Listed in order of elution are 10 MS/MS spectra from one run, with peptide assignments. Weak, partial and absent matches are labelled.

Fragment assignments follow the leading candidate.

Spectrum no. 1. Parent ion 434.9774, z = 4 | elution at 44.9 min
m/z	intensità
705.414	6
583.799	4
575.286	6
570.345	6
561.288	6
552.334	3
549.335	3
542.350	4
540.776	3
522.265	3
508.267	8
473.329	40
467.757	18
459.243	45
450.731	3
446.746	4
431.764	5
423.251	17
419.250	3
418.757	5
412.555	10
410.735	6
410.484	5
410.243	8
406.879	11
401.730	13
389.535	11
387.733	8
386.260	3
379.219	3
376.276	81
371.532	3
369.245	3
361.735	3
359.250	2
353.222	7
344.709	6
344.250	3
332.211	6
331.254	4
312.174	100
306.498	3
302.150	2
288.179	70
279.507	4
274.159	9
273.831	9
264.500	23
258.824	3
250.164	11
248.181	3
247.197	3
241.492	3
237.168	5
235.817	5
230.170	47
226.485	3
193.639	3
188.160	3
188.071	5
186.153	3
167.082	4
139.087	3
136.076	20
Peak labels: y1 +K(tmt) (376.276), y2 +P (473.329), y2^2 (237.168), b1^2 +(tmt)-R (193.639), b2 +Y (549.335), b3^2 +R (353.222), b3^3 (235.817), b4^2 +N (410.243), b4^3 (273.831), b5^2 +D (467.757), b5^3 (312.174), y1-NH3 (359.250), y3-H3PO4 (542.350), y4-H3PO4 (705.414), b3-NH3^2 (344.709), b4-NH3^2 (401.730), b5-NH3^2 (459.243), b6-NH3^2 (540.776), b7-H3PO4^2 (583.799), p-H3PO4^4 (410.484), imm Y (136.076), cleaved tag (230.170), p-H3PO4^4+i (410.735)
Best candidate: (tmt)-RYRNDYS(ph)PK(tmt)
Confidence in the match: 0.99
Calculated mass: 1735.8813 Da
Precursor mass error: -0.4 ppm
Backbone bonds with an ion: 7 of 8
Protein: Serine/arginine-rich splicing factor 4 (PF3D7_1022400, Q8IJI0)
Residues the ladder does not order: Y6-S7

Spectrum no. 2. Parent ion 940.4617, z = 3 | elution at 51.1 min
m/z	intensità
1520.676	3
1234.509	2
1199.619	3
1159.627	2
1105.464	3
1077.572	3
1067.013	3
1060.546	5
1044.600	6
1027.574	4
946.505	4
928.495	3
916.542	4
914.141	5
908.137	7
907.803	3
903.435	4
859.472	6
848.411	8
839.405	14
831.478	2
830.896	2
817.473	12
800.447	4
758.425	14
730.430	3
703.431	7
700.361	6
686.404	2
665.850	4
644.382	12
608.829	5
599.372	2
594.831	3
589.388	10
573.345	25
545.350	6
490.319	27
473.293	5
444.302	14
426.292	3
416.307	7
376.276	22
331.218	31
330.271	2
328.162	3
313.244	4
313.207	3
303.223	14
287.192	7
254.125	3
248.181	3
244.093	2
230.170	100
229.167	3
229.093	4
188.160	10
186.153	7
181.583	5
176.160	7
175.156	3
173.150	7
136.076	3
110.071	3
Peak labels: y1 +K(tmt) (376.276), y2 +N (490.319), y3 +V (589.388), y4 +N (703.431), y5 +N (817.473), y6 +V (916.542), y7 +Q (1044.600), y8 +D (1159.627), b1 +(tmt)-T (331.218), b2 +I (444.302), b3 +E (573.345), b4 +A (644.382), b5 +N (758.425), b6 +T (859.472), b7 +S (946.505), b8 +N (1060.546), b9^2 +R (608.829), b10^2 +N (665.850), y2-NH3 (473.293), y4-NH3 (686.404), y5-NH3 (800.447), y7-NH3 (1027.574), b2-H2O (426.292), b7-H2O (928.495), b9-NH3 (1199.619), b11-H3PO4^2 (700.361), b13-H3PO4^2 (839.405), b14-H3PO4^2 (903.435), b17-H3PO4^2 (1067.013), a1 (303.223), a2 (416.307), a3 (545.350), a5 (730.430), a6 (831.478), p-H3PO4^3 (907.803), int NN (229.093), int DQ (244.093), int VNN (328.162), imm Y (136.076), cleaved tag (230.170), p-H3PO4^3+i (908.137)
Best candidate: (tmt)-TIEANTSNRNS(ph)YDQVNNVNK(tmt)
Confidence in the match: 0.99
Calculated mass: 2818.3653 Da
Precursor mass error: -0.7 ppm
Backbone bonds with an ion: 18 of 19
Protein: Nuclear migration protein nudC (PF3D7_1336800, Q8IDW4)
Residues the ladder does not order: S11-Y12

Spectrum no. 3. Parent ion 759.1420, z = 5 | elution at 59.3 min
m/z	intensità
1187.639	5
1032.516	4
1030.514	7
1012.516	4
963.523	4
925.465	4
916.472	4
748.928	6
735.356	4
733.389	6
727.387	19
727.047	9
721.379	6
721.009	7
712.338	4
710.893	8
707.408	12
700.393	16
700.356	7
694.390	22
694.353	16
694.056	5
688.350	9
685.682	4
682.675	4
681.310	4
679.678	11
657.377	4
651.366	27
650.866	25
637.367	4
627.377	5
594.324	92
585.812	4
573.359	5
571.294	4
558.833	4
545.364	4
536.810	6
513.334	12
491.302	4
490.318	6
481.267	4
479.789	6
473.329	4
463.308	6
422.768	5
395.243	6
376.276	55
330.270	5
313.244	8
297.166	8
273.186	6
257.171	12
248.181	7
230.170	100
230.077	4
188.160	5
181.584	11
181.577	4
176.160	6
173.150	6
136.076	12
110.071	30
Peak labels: y1 +K(tmt) (376.276), y2 +H (513.334), y2^2 (257.171), y3 +N (627.377), b3^2 +(tmt)-K(tmt)QE (422.768), b4^2 +N (479.789), b5^2 +N (536.810), b6 +D (1187.639), b6^2 (594.324), b7^2 +I (650.866), b8^2 +L (707.408), y6-H3PO4 (925.465), b6-NH3^2 (585.812), b9-H3PO4^2 (748.928), int ND (230.077), imm H (110.071), imm Y (136.076), cleaved tag (230.170), b7^2+i (651.366)
Best candidate: (tmt)-K(tmt)QENNDILT(ph)TNNNDYSHDNS(ph)NDNHK(tmt)
Confidence in the match: 0.35
Competing matches: (tmt)-K(tmt)QENNDILTTNNNDYS(ph)HDNS(ph)NDNHK(tmt), probability 0.10; (tmt)-K(tmt)QENNDILTTNNNDY(ph)SHDNS(ph)NDNHK(tmt), probability 0.10; (tmt)-K(tmt)QENNDILT(ph)TNNNDYS(ph)HDNSNDNHK(tmt), probability 0.10; other, probability 0.35
Localization is not certain.

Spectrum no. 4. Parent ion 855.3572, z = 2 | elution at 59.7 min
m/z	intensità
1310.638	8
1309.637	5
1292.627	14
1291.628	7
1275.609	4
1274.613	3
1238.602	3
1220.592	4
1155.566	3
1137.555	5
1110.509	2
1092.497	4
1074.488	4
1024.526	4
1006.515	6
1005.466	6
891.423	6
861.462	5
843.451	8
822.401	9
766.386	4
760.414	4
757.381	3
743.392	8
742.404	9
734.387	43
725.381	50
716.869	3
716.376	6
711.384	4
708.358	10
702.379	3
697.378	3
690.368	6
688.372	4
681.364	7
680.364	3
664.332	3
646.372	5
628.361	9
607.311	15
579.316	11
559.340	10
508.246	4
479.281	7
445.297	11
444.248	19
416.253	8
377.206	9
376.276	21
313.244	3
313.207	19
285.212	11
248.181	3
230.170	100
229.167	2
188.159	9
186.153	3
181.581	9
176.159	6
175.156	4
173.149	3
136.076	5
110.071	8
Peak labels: y1 +K(tmt) (376.276), b1 +(tmt)-M(ox) (377.206), b2 +M (508.246), y2-H3PO4 (445.297), y3-H3PO4 (559.340), y4-H3PO4 (646.372), y5-H3PO4 (760.414), y6-H3PO4 (861.462), b2-CH4SO (444.248), imm Y (136.076), cleaved tag (230.170)
Best candidate: (tmt)-M(ox)MY(ph)TNSNS(ph)K(tmt)
Confidence in the match: 0.85
Competing matches: other, probability 0.15
Calculated mass: 1708.7009 Da
Precursor mass error: -0.6 ppm
Backbone bonds with an ion: 3 of 8
Protein: Uncharacterized protein (PF3D7_1308000, C0H5A5)
Residues the ladder does not order: Y3-S8

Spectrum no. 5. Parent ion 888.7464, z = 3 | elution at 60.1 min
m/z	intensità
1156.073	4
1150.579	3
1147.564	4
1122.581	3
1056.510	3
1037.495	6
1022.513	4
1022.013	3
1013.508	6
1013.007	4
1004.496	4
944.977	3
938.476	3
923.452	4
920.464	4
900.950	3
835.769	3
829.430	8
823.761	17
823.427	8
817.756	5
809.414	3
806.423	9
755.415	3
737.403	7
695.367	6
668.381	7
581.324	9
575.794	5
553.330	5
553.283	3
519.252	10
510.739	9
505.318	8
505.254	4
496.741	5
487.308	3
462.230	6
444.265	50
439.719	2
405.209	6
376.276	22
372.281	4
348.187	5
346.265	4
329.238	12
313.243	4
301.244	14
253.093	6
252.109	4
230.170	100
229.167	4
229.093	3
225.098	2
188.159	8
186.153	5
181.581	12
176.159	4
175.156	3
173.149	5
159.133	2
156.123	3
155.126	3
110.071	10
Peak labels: y1 +K(tmt) (376.276), y2 +E (505.318), y3 +Y (668.381), b1 +(tmt)-V (329.238), b2 +D (444.265), b3 +H (581.324), b4 +N (695.367), b4^2 (348.187), b5 +N (809.414), b5^2 (405.209), b6 +N (923.452), b6^2 (462.230), b7 +N (1037.495), b7^2 (519.252), b8 +L (1150.579), b8^2 (575.794), y2-H2O (487.308), y4-H3PO4 (737.403), b7-NH3^2 (510.739), a1 (301.244), a3 (553.330), a8 (1122.581), int DH-CO (225.098), int NN (229.093), int HN (252.109), int DH (253.093), imm H (110.071), cleaved tag (230.170)
Best candidate: (tmt)-VDHNNNNLLERNS(ph)S(ph)YEK(tmt)
Confidence in the match: 0.99
Calculated mass: 2663.2148 Da
Precursor mass error: +1.0 ppm
Backbone bonds with an ion: 11 of 16
Protein: Uncharacterized protein (PF3D7_0924500, C0H557)
Residues the ladder does not order: L9-S14

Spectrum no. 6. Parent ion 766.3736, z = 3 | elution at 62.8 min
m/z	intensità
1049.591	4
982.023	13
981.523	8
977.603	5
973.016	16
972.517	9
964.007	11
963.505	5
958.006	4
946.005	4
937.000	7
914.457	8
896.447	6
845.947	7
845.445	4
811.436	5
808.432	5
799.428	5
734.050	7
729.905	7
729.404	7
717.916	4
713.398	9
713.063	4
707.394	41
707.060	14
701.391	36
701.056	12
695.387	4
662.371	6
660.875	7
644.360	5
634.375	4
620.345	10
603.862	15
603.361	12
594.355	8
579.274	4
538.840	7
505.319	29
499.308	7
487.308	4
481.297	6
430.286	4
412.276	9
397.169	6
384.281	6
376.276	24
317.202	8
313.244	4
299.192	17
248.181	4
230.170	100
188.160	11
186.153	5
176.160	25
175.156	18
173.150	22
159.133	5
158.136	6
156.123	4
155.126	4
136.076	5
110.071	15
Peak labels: y1 +K(tmt) (376.276), y2 +E (505.319), y3 +D (620.345), y4 +K(tmt) (977.603), y5^2 +V (538.840), y6^2 +E (603.361), y7^2 +D (660.875), y8^2 +H (729.404), b1 +(tmt)-S(ph) (397.169), y2-H2O (487.308), y6-H2O^2 (594.355), b2-H3PO4 (412.276), b3-H3PO4 (499.308), b3-H2O (579.274), imm H (110.071), imm Y (136.076), cleaved tag (230.170), y6^2+i (603.862), y8^2+i (729.905)
Best candidate: (tmt)-S(ph)LSY(ph)HDEVK(tmt)DEK(tmt)
Confidence in the match: 0.50
Competing matches: (tmt)-SLS(ph)Y(ph)HDEVK(tmt)DEK(tmt), probability 0.30; (tmt)-S(ph)LS(ph)YHDEVK(tmt)DEK(tmt), probability 0.20
Localization is not certain.
Protein: Uncharacterized protein (PF3D7_1464500, Q8IKJ2)

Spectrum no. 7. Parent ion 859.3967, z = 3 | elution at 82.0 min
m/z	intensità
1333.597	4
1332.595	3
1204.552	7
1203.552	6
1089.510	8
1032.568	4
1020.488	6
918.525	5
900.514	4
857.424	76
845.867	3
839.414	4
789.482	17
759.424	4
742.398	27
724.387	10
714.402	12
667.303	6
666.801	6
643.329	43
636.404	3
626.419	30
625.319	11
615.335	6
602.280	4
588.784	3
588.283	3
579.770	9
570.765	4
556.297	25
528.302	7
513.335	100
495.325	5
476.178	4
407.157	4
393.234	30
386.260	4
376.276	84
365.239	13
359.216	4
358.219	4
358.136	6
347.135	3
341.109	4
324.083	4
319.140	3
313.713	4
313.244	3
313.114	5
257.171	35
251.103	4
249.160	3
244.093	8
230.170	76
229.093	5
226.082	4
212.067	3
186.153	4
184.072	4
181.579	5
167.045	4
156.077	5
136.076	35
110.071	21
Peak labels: y1 +K(tmt) (376.276), y2 +H (513.335), y2^2 (257.171), y3 +I (626.419), y3^2 (313.713), y4 +Y (789.482), y5 +E (918.525), y6 +N (1032.568), b1 +(tmt)-Y (393.234), b2 +Y (556.297), b3 +S (643.329), b4 +V (742.398), b5 +D (857.424), b6 +Y (1020.488), y2-H2O (495.325), y5-H2O (900.514), b3-H2O (625.319), b4-H2O (724.387), b5-H2O (839.414), b7-H3PO4 (1089.510), b8-H3PO4 (1203.552), b9-H3PO4 (1332.595), a1 (365.239), a2 (528.302), a3 (615.335), a4 (714.402), int NE-H2O (226.082), int NN (229.093), int NE (244.093), int YS (251.103), int NEN (358.136), int NEY (407.157), imm H (110.071), imm Y (136.076), cleaved tag (230.170), b8-H3PO4+i (1204.552), b9-H3PO4+i (1333.597)
Best candidate: (tmt)-YYSVDYS(ph)NENNEYIHK(tmt)
Confidence in the match: 0.99
Calculated mass: 2575.1674 Da
Precursor mass error: +0.3 ppm
Backbone bonds with an ion: 12 of 15
Protein: Protein CINCH (PF3D7_0407800, Q9U0K8)
Residues the ladder does not order: S7-N10

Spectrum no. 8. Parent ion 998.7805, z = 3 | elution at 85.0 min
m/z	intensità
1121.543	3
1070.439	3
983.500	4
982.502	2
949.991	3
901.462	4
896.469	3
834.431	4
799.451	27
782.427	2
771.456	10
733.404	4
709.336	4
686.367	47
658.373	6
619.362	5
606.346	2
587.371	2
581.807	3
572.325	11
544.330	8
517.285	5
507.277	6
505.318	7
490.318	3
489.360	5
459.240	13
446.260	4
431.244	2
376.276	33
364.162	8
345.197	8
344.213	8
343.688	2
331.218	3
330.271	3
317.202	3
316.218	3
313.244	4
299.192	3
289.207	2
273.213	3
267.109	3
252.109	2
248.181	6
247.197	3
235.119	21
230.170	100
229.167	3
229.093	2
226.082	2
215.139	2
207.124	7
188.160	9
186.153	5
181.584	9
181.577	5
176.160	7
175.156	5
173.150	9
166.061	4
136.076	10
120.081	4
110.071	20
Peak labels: y1 +K(tmt) (376.276), y2 +E (505.318), y3 +N (619.362), y4 +N (733.404), y5 +Y (896.469), y6 +S (983.500), b1 +(tmt)-D (345.197), b2 +N (459.240), b3 +I (572.325), b4 +N (686.367), b5 +I (799.451), b7^2 +PH (517.285), b8^2 +E (581.807), b5-NH3 (782.427), a1 (317.202), a2 (431.244), a3 (544.330), a4 (658.373), a5 (771.456), int PH-CO (207.124), int NN (229.093), int PH (235.119), int HE (267.109), int PHE (364.162), imm H (110.071), imm Y (136.076), cleaved tag (230.170)
Best candidate: (tmt)-DNINIPHEISNSNS(ph)S(ph)SYNNEK(tmt)
Confidence in the match: 0.20
Competing matches: (tmt)-DNINIPHEISNS(ph)NSS(ph)SYNNEK(tmt), probability 0.15; (tmt)-DNINIPHEIS(ph)NSNSS(ph)SYNNEK(tmt), probability 0.15; (tmt)-DNINIPHEISNS(ph)NS(ph)SSYNNEK(tmt), probability 0.15; other, probability 0.35
Localization is not certain.

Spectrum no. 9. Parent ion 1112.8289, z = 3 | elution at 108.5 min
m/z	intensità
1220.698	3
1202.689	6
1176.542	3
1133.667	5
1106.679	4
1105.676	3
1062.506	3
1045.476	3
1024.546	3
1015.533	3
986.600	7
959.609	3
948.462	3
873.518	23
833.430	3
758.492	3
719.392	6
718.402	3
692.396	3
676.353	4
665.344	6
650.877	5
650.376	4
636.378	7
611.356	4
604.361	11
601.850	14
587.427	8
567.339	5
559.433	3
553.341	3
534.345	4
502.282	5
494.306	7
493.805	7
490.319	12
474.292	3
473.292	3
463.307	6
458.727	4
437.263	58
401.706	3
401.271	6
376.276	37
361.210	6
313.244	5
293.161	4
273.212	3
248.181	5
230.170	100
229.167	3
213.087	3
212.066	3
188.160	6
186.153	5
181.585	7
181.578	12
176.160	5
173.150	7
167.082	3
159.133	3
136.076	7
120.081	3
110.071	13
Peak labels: no ion series assigned
Best candidate: no confident match

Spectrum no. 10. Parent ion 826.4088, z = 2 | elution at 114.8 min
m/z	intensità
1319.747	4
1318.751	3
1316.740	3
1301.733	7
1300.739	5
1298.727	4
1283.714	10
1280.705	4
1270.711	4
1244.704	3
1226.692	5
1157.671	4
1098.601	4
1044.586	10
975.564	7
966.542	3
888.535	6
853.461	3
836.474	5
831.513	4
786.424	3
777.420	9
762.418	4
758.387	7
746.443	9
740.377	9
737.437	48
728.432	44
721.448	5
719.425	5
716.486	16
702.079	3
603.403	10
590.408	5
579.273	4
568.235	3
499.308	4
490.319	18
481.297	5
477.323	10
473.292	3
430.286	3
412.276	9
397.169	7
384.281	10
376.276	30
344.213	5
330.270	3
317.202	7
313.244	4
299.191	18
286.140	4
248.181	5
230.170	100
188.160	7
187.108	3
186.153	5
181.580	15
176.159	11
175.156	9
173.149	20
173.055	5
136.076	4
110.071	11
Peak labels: y1 +K(tmt) (376.276), y2 +N (490.319), y3 +L (603.403), y4 +L (716.486), y5 +D (831.513), y6 +G (888.535), y7 +S (975.564), b1 +(tmt)-S(ph) (397.169), y2-NH3 (473.292), y8-H3PO4 (1044.586), y9-H3PO4 (1157.671), b2-H3PO4 (412.276), b3-H3PO4 (579.273), p-H3PO4^2 (777.420), int GDL (286.140), cleaved tag (230.170)
Best candidate: (tmt)-S(ph)IS(ph)SGDLLNK(tmt)
Confidence in the match: 0.70
Competing matches: (tmt)-S(ph)ISS(ph)GDLLNK(tmt), probability 0.30
Localization is not certain.
Protein: Uncharacterized protein (PF3D7_0924400, Q8I2R3)

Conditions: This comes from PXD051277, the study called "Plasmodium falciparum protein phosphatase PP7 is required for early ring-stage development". Taxon: Plasmodium falciparum 3D7. The study examines the role of the calcium-dependent phosphatase PP7 in asexual blood-stage Plasmodium falciparum using a rapamycin-inducible DiCre gene disruption line. Schizonts from vehicle (DMSO) and rapamycin-treated PP7-HA:loxP parasites (five replicates each) were pooled into one TMT10plex set for phosphoproteomics, so each run mixes both conditions. Sample conditions: strain: 3D7 DiCre PP7-HA:loxP; material: schizonts (saponin-lysed parasite pellet); medium: RPMI 1640 with Albumax II in human erythrocytes; extract: SMOAC phosphopeptide enrichment, basic reversed-phase fractionation; tmt channels: vehicle (DMSO) vs rapamycin-induced PP7 disruption, 5 each; fraction: fraction 4. Protease used: trypsin. Run on Orbitrap Eclipse, fragmented with HCD.